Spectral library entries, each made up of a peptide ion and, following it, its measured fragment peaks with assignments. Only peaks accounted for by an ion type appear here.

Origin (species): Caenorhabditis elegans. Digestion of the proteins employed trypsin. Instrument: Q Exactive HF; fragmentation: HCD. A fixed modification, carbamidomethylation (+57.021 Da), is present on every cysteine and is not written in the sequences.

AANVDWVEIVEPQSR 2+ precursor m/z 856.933
175.119=256 y(1)
257.124=475 b(3)
487.262=483 y(4)
616.302=443 y(5)
715.372=386 y(6)
828.459=332 y(7)
957.499=999 y(8)
1056.561=372 y(9)
1357.672=395 y(11)
Confidence in the match: almost certain, 99%

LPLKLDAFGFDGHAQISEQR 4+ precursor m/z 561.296
175.119=402 y(1)
183.149=480 a(2)
211.143=409 b(2)
242.185=136 internal-LK
303.177=540 y(2)
339.239=153 internal-PLK
513.260=330 y(9)²⁺
519.252=413 y(4)
570.775=148 y(10)²⁺
632.336=405 y(5)
644.313=178 y(11)²⁺
672.816=999 y(12)²⁺
746.357=138 y(13)²⁺
760.393=374 y(6)
831.430=731 y(7)
1025.506=124 y(9)
Confidence in the match: almost certain, 99%

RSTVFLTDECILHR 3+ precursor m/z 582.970
133.043=226 imm. C(cam)
175.120=815 y(1)
312.178=475 y(2)
405.210=196 y(6)-H2O²⁺
425.260=589 y(3)
444.256=459 b(4)
538.347=212 y(4)
563.327=151 a(5)
591.324=999 b(5)
676.414=219 a(6)
698.371=404 y(5)
704.405=569 b(6)
827.424=209 y(6)
920.487=131 b(8)
942.444=425 y(7)
1043.488=206 y(8)
Confidence in the match: almost certain, 99%